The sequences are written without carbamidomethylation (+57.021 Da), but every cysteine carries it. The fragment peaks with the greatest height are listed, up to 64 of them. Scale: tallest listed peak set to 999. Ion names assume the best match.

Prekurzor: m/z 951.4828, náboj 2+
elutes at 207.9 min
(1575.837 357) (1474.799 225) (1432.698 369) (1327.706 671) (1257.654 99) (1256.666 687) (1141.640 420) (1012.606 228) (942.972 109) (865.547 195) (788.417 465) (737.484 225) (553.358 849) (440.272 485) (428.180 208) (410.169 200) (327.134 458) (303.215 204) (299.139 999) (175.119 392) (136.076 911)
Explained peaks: 136.076: imm. Y | 299.139: a2 | 303.215: y2 | 327.134: b2 | 410.169: b3-H2O | 428.180: b3 | 440.272: y3 | 553.358: y4 | 737.484: y6 | 788.417: y13++ | 865.547: y7 | 942.972: parent-NH3++ | 1012.606: y8 | 1141.640: y9 | 1256.666: y10 | 1327.706: y11 | 1474.799: y12 | 1575.837: y13
Leading candidate: YYTFADEFQAILHRK
Est. probability: 0.99
Molecular formula: C90H128N22O24; Calculated mass: 1900.9472 Da; Cleavages seen: 11 of 14; Protein: Tol-Pal system protein TolQ (tolQ, Q88NI8); Position in protein: 211-225; Protein's organism: Pseudomonas putida; Order taken from the database: A10-I11, R14-K15

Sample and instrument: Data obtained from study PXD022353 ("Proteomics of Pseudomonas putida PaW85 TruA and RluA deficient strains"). Sample origin: Pseudomonas putida KT2440. Sample conditions: strain: PaW85 (KT2440 isogenic); material: whole cells; genotype: rluA deletion; medium: M9 glucose + casamino acids; time: mid-log phase. enzyme=trypsin. Source instrument: LTQ Orbitrap XL.